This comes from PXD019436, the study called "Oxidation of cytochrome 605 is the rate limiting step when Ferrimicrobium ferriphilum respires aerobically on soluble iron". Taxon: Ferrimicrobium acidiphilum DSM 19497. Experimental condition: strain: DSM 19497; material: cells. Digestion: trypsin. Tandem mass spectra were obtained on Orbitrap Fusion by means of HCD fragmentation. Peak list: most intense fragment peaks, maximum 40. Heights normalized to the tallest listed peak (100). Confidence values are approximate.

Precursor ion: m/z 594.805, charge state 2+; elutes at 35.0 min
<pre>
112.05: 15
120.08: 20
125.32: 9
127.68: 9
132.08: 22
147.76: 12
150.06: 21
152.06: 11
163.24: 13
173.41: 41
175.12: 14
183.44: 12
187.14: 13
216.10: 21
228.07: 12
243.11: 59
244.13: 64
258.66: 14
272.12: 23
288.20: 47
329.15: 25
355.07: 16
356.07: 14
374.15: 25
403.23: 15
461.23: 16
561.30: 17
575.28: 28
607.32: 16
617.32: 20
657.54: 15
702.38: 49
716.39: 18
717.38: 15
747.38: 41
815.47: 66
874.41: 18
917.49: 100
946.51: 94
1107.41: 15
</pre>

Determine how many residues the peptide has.
Number of residues: 10.

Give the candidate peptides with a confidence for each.
NQMLDLADLR
Reliability: 0.99
Alternative assignments: none

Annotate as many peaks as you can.
946.51 (y8) | 815.47 (y7) | 243.11 (b2) | 702.38 (y6) | 288.20 (y2) | 374.15 (b3) | 403.23 (y3) | 175.12 (y1)

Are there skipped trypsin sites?
No.

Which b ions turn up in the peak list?
b2 and b3.

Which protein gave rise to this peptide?
Uncharacterized protein (FEAC_22270, A0A0D8FRX5), residues 13 to 22.

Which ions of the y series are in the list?
y1, y2, y3, y6, y7 and y8.